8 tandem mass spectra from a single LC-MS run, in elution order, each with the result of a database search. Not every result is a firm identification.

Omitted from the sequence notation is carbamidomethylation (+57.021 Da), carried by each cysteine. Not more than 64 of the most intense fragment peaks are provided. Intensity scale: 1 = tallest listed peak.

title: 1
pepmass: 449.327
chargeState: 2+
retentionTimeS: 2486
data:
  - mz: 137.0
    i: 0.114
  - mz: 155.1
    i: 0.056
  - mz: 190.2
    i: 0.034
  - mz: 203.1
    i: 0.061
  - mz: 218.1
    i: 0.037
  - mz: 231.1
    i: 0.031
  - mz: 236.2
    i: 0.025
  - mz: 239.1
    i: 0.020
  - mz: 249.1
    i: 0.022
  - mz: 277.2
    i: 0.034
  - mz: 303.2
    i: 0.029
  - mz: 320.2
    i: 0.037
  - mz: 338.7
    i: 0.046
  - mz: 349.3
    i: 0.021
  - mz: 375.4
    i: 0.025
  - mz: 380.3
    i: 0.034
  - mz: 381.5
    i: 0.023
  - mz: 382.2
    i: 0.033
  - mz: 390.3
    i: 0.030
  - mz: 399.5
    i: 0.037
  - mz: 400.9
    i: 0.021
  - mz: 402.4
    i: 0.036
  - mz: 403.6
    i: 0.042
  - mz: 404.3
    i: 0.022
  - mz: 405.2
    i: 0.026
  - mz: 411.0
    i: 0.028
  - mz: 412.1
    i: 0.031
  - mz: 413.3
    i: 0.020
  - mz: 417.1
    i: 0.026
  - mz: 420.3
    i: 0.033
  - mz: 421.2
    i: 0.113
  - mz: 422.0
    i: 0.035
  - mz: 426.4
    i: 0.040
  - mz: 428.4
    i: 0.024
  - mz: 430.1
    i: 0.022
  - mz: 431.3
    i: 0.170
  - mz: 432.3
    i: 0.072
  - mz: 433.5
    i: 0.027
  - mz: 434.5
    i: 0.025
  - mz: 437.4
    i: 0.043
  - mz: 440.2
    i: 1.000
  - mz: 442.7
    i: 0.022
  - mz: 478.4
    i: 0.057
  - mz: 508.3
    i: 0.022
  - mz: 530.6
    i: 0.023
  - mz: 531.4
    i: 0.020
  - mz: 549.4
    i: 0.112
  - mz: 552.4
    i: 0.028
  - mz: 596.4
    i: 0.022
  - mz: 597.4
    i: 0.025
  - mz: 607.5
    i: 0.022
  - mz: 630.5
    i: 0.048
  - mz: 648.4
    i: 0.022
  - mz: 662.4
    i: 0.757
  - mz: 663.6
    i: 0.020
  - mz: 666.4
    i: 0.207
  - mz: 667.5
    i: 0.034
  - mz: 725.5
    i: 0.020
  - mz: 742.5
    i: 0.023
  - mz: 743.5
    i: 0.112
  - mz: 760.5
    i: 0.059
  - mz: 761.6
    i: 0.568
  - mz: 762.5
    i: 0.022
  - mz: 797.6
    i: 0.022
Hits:
1) K[+8.0142]VIAPLIK[+8.0142] (98%)
Molecular formula: C31[13C]12H80N6[15N]4O9
Theoretical neutral mass: 896.6394 Da
Share of listed intensity explained: 62%
Protein match: Flotillin-like protein FloA (floA, A6QHB6)
Location: 56-63
Organism: Staphylococcus aureus
Order taken from the database: P5-L6
Marked peaks: 137.0: y1-H2O+; 155.1: y1+; 218.1: b2-H2O+; 236.2: b2+; 349.3: b3+; 402.4: b4-H2O+; 420.3: b4+; 440.2: precursor-H2O++; 478.4: y4+; 549.4: y5+; 630.5: b6+; 662.4: y6+; 663.6: y6+ M+1; 725.5: b7-H2O+; 743.5: b7+; 761.6: y7+; 762.5: y7+ M+1

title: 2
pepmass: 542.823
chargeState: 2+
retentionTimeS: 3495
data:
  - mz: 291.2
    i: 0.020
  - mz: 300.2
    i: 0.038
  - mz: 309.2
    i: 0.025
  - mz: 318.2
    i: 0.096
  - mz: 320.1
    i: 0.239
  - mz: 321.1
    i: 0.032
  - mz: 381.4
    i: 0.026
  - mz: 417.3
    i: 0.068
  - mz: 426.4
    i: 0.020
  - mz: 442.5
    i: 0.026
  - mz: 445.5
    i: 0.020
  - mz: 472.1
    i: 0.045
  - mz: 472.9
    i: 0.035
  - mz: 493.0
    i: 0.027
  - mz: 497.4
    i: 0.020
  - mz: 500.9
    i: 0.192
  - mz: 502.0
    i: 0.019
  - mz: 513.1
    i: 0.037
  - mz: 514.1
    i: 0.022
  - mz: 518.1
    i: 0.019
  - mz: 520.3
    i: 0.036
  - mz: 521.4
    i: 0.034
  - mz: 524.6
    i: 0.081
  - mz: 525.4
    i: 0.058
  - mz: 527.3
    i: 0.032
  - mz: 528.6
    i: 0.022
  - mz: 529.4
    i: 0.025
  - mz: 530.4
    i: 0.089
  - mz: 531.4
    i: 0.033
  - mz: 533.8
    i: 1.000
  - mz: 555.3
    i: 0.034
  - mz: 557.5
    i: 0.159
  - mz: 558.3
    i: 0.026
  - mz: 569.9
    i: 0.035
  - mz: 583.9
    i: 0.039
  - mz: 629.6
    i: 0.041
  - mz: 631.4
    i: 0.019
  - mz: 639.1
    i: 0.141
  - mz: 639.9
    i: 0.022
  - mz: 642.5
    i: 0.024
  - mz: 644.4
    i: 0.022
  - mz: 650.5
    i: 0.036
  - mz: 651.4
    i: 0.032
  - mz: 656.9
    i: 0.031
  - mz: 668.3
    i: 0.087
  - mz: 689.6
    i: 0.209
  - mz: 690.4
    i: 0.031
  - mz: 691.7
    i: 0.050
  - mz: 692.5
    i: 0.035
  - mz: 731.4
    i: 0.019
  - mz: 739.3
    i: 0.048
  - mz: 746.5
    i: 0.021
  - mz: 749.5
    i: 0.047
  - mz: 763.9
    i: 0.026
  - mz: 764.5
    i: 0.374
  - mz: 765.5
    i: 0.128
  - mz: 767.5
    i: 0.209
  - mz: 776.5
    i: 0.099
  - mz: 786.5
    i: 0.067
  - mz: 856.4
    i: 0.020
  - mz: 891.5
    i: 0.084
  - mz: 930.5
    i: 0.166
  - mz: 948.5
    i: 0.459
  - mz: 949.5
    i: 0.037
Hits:
1) K[+8.0142]GDFVIVYK[+8.0142] (99%)
Molecular formula: C40[13C]12H81N7[15N]4O13
Theoretical neutral mass: 1083.6299 Da
Share of listed intensity explained: 48%
Protein match: Uncharacterized protein (NWMN_2283, A0A0H3KA78)
Location: 74-82
Organism: Staphylococcus aureus
Order taken from the database: F4-V5
Marked peaks: 291.2: b3-H2O+; 309.2: b3+; 318.2: y2+; 417.3: y3+; 527.3: a5+; 530.4: y4+; 531.4: y4+ M+1; 533.8: precursor-H2O++; 555.3: b5+; 650.5: b6-H2O+; 749.5: b7-H2O+; 767.5: b7+; 776.5: y6+; 891.5: y7+; 930.5: b8+; 948.5: y8+; 949.5: y8+ M+1

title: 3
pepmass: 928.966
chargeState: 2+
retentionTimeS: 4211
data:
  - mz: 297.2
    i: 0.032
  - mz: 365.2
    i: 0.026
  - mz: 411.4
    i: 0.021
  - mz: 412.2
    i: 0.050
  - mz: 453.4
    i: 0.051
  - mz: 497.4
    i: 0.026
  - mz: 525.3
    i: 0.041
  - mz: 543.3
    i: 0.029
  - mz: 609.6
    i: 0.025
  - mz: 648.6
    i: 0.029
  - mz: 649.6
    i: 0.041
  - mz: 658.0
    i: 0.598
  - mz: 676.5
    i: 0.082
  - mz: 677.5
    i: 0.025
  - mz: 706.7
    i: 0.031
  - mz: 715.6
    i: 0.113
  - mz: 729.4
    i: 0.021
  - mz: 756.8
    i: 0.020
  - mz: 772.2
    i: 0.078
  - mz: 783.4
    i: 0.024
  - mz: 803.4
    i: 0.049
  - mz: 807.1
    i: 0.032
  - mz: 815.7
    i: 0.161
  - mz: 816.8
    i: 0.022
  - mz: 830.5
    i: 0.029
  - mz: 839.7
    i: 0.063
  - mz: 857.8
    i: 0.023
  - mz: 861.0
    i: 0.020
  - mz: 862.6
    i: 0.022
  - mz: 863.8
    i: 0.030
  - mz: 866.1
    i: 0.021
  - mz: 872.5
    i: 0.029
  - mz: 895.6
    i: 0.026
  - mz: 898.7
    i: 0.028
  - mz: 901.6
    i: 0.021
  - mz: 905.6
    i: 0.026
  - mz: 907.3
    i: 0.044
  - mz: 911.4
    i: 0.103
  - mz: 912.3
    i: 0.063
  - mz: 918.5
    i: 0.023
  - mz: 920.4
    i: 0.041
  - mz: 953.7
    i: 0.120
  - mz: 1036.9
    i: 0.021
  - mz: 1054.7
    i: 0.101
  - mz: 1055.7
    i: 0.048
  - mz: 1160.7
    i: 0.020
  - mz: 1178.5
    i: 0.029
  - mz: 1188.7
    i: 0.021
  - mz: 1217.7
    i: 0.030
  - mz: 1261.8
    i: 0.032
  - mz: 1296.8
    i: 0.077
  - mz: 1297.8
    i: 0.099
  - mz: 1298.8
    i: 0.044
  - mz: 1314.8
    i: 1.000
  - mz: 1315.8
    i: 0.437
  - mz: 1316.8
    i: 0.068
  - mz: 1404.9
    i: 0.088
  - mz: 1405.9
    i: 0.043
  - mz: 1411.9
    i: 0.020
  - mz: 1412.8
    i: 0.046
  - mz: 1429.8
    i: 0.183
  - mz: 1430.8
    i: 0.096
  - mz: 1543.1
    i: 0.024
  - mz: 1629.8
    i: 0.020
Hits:
1) GGISIDPYTNYGR[+10.0083]PNSK[+8.0142] (99%)
Molecular formula: C68[13C]12H123N17[15N]6O27
Theoretical neutral mass: 1855.9183 Da
Share of listed intensity explained: 77%
Protein match: NADPH-dependent 7-cyano-7-deazaguanine reductase (queF, A6QF37)
Location: 128-144
Organism: Staphylococcus aureus
Order taken from the database: G1-I3, G12-R13, P14-K17
Marked peaks: 297.2: b4-H2O+; 411.4: b5-NH3+; 453.4: y4+; 525.3: b6-H2O+; 543.3: b6+; 609.6: y10++; 658.0: y11++; 676.5: y6+; 677.5: y6+ M+1; 715.6: y12++; 772.2: y13++; 803.4: b8+; 815.7: y14++; 839.7: y7+; 953.7: y8+; 1054.7: y9+; 1055.7: y9+ M+1; 1217.7: y10+; 1296.8: y11-H2O+; 1297.8: y11-NH3+; 1298.8: y11-NH3+ M+1; 1314.8: y11+; 1315.8: y11+ M+1; 1404.9: b13+; 1405.9: b13+ M+1; 1411.9: y12-H2O+; 1412.8: y12-NH3+; 1429.8: y12+; 1430.8: y12+ M+1

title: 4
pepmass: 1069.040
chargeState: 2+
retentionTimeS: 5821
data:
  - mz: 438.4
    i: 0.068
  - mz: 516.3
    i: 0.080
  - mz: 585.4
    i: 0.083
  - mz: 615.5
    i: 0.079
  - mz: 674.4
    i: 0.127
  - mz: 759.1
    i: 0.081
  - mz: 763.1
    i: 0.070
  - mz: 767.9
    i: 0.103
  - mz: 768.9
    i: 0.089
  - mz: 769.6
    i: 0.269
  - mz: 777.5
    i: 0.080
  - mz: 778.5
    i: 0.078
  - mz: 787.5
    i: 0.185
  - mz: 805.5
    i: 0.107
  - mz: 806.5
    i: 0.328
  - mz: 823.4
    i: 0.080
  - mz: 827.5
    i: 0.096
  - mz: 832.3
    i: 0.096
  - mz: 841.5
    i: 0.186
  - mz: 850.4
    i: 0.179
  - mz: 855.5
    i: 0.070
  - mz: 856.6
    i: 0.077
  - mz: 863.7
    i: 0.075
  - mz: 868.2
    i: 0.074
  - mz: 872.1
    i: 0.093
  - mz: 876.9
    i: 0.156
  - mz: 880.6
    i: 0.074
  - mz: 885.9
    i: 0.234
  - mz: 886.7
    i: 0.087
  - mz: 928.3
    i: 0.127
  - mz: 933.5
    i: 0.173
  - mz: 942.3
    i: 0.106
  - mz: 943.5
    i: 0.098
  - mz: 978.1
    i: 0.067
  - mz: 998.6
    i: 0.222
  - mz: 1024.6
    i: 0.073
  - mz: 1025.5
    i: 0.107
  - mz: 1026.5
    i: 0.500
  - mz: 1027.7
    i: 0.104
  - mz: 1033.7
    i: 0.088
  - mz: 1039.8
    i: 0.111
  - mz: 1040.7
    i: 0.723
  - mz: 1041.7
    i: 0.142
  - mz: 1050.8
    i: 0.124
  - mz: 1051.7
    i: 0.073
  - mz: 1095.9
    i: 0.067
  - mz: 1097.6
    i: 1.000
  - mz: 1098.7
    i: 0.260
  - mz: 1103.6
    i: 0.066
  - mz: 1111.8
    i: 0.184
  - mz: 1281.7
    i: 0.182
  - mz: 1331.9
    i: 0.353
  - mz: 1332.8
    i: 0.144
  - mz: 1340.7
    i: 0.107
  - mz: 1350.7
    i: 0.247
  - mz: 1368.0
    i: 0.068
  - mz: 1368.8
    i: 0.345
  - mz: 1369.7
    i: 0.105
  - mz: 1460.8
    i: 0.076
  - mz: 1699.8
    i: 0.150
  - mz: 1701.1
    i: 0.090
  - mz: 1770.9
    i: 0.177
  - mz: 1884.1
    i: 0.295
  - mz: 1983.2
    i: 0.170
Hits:
1) AR[+10.0083]EYFEGYAPSSPSFALVK[+8.0142] (99%)
Molecular formula: C87[13C]12H143N17[15N]6O29
Theoretical neutral mass: 2136.0647 Da
Share of listed intensity explained: 63%
Protein match: Bacilliredoxin SAV1514 (SAV1514, Q99TX9)
Location: 91-109
Organism: Staphylococcus aureus
Order taken from the database: R2-F5, P10-S11, P13-S14, A16-L17
Marked peaks: 438.4: y4+; 585.4: y5+; 769.6: y7+; 806.5: b6+; 856.6: y8+; 863.7: b7+; 998.6: a8+; 1024.6: y18-H2O++; 1026.5: b8+; 1027.7: b8+ M+1; 1033.7: y18++; 1040.7: y10+; 1041.7: y10+ M+1; 1097.6: b9+; 1098.7: b9+ M+1; 1111.8: y11+; 1281.7: b11+; 1331.9: y13+; 1332.8: y13+ M+1; 1340.7: a12+; 1350.7: b12-H2O+; 1368.8: b12+; 1369.7: b12+ M+1; 1460.8: y14+; 1699.8: b15+; 1770.9: b16+ or y16+; 1884.1: b17+; 1983.2: b18+

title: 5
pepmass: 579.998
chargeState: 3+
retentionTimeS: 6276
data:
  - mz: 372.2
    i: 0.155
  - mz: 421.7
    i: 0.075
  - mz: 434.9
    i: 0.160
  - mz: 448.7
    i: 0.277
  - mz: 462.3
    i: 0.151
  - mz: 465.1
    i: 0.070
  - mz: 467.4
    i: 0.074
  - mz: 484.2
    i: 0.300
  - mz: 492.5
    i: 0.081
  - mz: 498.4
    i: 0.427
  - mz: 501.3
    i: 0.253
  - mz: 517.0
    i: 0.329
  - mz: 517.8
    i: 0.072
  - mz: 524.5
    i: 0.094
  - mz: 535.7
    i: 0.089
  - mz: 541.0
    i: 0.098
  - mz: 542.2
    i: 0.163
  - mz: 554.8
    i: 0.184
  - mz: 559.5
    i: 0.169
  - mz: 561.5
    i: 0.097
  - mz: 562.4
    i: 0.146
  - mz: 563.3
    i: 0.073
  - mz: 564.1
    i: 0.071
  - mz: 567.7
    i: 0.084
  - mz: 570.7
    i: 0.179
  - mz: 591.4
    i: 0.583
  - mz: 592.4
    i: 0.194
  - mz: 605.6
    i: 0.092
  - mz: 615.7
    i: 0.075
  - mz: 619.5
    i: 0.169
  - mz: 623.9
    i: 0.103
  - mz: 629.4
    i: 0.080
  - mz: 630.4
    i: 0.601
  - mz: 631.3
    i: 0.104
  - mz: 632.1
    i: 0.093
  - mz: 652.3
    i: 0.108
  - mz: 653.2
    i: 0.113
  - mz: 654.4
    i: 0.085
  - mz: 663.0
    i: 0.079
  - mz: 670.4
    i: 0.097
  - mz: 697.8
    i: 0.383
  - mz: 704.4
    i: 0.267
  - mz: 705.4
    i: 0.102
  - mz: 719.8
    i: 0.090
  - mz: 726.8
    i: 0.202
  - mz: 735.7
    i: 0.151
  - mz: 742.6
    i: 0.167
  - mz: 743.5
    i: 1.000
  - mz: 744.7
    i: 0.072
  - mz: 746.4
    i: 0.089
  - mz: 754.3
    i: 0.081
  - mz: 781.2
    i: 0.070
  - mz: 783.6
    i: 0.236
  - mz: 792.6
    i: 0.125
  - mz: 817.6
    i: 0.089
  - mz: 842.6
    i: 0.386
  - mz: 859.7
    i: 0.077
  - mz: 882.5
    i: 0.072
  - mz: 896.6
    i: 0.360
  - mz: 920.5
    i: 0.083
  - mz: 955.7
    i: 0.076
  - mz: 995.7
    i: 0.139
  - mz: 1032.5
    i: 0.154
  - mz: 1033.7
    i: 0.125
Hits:
1) LK[+8.0142]EIYQIVLESQMK[+8.0142] (99%)
Molecular formula: C66[13C]12H132N14[15N]4O23S
Theoretical neutral mass: 1736.9717 Da
Share of listed intensity explained: 38%
Protein match: Proline dipeptidase (NWMN_1434, A0A0H3KCW8)
Location: 236-249
Organism: Staphylococcus aureus
Order taken from the database: L1-I4, Y5-Q6, Q12-M13
Marked peaks: 421.7: y7++; 492.5: b4+; 498.4: b8++; 501.3: y4+; 619.5: b10++; 623.9: y10++; 630.4: y5+; 631.3: y5+ M+1; 663.0: b11++; 743.5: y6+; 783.6: b6+ or b13-H2O++; 792.6: b13++; 842.6: y7+; 896.6: b7+; 955.7: y8+; 995.7: b8+

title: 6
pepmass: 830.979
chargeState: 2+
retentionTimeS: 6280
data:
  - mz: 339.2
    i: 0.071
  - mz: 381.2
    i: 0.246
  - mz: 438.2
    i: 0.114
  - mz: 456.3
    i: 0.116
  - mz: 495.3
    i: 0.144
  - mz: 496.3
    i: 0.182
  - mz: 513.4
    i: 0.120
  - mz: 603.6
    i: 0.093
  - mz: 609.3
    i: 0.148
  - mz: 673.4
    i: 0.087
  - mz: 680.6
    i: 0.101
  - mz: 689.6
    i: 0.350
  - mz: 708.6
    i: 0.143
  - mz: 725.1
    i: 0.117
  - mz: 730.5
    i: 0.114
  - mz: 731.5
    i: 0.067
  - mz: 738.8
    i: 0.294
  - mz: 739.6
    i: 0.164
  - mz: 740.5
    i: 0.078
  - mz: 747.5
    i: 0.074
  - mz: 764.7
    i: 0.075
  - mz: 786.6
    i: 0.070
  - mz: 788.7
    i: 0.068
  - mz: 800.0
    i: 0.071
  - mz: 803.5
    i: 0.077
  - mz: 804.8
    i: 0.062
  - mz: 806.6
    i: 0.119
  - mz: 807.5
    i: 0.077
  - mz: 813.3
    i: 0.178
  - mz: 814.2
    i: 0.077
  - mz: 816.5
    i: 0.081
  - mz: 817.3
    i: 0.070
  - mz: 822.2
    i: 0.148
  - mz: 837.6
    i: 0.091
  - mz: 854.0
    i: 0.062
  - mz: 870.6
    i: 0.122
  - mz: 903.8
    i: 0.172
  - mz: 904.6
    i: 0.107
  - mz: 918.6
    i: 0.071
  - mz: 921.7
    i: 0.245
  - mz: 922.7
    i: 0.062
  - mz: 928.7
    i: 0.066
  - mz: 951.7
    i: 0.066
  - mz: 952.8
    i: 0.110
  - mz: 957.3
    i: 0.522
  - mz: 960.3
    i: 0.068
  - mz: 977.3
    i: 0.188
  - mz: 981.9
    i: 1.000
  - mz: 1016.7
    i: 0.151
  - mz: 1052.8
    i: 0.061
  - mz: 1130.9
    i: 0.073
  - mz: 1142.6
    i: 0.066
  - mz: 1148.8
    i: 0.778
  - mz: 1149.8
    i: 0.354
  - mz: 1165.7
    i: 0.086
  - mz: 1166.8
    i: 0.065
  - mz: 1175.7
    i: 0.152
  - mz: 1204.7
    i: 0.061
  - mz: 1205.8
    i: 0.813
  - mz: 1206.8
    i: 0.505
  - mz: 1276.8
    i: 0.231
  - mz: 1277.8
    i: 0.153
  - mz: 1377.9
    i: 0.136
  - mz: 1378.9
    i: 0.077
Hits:
1) ALVTAGPTIEVIDPVR[+10.0083] (99%)
Molecular formula: C68[13C]6H127N15[15N]4O23
Theoretical neutral mass: 1659.9435 Da
Share of listed intensity explained: 51%
Protein match: Coenzyme A biosynthesis bifunctional protein CoaBC (coaBC, A0A0H3KCD1)
Location: 192-207
Organism: Staphylococcus aureus
Order taken from the database: A1-V3, P7-I9, P14-R16
Marked peaks: 381.2: y3+; 438.2: b5-H2O+; 456.3: b5+; 495.3: b6-H2O+; 496.3: y4+; 513.4: b6+; 603.6: y11++; 609.3: y5+; 680.6: y13-H2O++; 689.6: y13++; 708.6: y6+; 786.6: y15-H2O++; 806.6: b9-H2O+; 807.5: b9-H2O+ M+1; 822.2: precursor-H2O++; 837.6: y7+; 1052.8: b11+; 1148.8: y10+; 1149.8: y10+ M+1; 1165.7: b12+; 1166.8: b12+ M+1; 1205.8: y11+; 1206.8: y11+ M+1; 1276.8: y12+; 1277.8: y12+ M+1; 1377.9: y13+ or b14+

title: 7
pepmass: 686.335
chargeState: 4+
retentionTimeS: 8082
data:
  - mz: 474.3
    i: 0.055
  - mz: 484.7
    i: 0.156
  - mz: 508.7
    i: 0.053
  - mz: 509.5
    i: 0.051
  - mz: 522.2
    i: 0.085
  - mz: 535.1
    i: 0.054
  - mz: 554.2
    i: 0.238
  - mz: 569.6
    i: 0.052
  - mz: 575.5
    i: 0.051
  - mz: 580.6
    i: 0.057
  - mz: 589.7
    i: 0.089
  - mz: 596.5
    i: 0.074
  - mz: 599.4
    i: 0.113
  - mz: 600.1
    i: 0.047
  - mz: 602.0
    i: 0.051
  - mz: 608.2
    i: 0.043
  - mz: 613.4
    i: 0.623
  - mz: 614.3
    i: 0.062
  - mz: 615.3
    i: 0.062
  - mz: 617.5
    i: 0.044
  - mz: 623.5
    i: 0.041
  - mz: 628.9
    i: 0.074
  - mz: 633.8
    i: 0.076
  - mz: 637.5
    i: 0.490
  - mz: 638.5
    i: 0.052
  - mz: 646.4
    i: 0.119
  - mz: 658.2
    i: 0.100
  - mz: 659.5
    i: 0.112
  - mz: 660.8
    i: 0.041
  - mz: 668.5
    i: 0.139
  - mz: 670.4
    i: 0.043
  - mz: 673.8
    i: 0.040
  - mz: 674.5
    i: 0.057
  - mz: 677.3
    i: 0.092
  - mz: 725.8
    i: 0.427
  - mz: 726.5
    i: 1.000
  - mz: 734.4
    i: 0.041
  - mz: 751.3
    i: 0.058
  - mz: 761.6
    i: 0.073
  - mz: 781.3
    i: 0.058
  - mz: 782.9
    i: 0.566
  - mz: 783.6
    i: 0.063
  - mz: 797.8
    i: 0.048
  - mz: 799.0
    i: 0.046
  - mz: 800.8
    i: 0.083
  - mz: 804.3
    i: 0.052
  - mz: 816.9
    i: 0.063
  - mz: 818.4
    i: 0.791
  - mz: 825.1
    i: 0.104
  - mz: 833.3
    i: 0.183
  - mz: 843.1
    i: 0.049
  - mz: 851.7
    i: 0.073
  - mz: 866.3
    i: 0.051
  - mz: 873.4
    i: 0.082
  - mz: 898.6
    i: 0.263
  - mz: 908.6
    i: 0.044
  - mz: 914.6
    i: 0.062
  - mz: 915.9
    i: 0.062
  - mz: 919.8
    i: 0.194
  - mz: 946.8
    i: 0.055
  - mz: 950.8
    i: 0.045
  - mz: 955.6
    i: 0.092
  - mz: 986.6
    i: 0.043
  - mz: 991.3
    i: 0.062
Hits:
1) DR[+10.0083]DMSFANCALPYVIGEVVEDR[+10.0083]R[+10.0083] (90%)
Molecular formula: C97[13C]18H182N22[15N]12O38S2
Theoretical neutral mass: 2741.3044 Da
Share of listed intensity explained: 51%
Protein match: Coenzyme A disulfide reductase (cdr, A6QFI1)
Location: 35-57
Organism: Staphylococcus aureus
Order taken from the database: D1-A7, P12-R23
Marked peaks: 484.7: y12+++; 554.2: b9++; 589.7: b10++; 599.4: y15+++; 637.5: y16+++ or b11-H2O++; 646.4: b11++; 677.3: y5-NH3+; 726.5: y12++; 782.9: y13++ or y20+++; 818.4: y14++; 833.3: b7+; 873.4: b15-H2O++; 898.6: y15++; 955.6: y16++

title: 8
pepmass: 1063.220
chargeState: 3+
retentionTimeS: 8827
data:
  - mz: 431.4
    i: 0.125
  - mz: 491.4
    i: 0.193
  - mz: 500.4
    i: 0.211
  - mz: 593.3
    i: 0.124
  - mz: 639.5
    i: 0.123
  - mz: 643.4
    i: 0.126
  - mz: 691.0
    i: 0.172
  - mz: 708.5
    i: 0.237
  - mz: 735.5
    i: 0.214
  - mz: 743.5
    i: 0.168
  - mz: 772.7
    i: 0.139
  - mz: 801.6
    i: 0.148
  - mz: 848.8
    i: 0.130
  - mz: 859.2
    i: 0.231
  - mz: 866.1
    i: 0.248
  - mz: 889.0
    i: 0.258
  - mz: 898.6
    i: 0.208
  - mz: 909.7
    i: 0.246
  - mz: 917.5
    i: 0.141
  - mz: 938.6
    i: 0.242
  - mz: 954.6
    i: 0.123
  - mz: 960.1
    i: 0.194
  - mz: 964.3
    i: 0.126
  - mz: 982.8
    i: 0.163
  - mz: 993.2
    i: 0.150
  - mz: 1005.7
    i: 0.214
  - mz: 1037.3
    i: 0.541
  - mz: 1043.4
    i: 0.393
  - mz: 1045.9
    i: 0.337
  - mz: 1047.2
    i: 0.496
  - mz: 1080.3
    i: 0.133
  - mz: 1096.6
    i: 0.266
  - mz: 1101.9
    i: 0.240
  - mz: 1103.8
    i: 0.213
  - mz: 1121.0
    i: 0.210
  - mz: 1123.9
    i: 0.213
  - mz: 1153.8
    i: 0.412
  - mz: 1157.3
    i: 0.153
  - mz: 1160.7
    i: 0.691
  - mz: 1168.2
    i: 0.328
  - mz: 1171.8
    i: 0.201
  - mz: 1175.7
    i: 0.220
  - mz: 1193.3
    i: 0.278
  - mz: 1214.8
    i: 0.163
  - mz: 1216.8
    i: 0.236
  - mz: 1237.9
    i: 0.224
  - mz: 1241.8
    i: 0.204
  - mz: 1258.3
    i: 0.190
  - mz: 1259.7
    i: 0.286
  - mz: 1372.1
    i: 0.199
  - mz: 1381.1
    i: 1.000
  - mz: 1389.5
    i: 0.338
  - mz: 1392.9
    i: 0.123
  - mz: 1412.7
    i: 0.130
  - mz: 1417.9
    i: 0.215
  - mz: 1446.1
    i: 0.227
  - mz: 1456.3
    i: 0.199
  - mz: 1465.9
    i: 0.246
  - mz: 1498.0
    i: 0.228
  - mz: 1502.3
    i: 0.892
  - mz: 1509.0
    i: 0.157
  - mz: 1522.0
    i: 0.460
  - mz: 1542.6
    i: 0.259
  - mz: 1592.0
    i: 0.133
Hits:
1) TLNVPFAIADATSLTEAGYVGDDVENILLR[+10.0083] (75%)
2) none of these (25%)
Marked peaks: 491.4: y8++; 708.5: y12++; 743.5: b7+; 1096.6: y9+; 1153.8: y10+; 1214.8: b12+ or y23-NH3++; 1381.1: y26++; 1389.5: b27++; 1446.1: b28++; 1502.3: b29++

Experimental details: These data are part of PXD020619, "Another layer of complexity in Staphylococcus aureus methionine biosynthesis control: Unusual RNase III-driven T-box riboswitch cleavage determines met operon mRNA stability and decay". Biological source: Staphylococcus aureus subsp. aureus str. Newman. Protease for the digest: trypsin. MS2 fragmentation method: CID. Low-resolution MS/MS; allow 0.5 m/z on fragment masses.